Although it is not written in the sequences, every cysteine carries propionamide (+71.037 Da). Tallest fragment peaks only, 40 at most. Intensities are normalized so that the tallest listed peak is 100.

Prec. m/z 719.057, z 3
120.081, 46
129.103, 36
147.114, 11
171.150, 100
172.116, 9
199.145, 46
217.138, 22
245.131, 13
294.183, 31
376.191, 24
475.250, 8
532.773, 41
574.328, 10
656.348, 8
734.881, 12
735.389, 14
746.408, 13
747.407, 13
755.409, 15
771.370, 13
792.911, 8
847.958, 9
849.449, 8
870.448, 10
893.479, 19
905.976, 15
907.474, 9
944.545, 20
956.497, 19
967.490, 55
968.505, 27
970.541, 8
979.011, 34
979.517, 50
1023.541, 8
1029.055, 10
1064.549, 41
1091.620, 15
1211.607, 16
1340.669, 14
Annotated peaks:
147.114,y1 +K
294.183,y2 +F
755.409,y6
870.448,y7 +D
967.490,y8 +P
1064.549,y9 +P
532.773,y9^2
1211.607,y10 +F
1340.669,y11 +E
734.881,y12^2 +K
847.958,y14^2 +LI
979.011,y16^2 +FD
199.145,b2 +VV
574.328,b5 +FDL
944.545,b8 +IKE
1091.620,b9 +F
129.103,y1-18
475.250,y8-18^2
171.150,a2
245.131,internal FP
376.191,internal FDL
656.348,internal PPDAFK
120.081,F immonium
735.389,y12^2 13C
979.517,y16^2 13C
Call: VVFDLIKEFPPDAFKDFK (firm, 99%)
Monoisotopic mass: 2154.1401 Da; Explained intensity: 77%; Backbone bonds with an ion: 12 of 17; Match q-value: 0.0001

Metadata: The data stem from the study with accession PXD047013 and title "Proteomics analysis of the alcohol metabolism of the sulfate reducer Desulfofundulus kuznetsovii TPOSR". The sample under study is from Desulfofundulus sp. TPOSR. The sample: strain: TPOSR (DSM 110707); genome: GCF_011393055.1; material: cells; treatment: lactate (20 mM) as electron donor; time: mid-exponential phase. The proteins had been digested by trypsin. The spectra come from Orbitrap Exploris 480, and fragmentation was by HCD.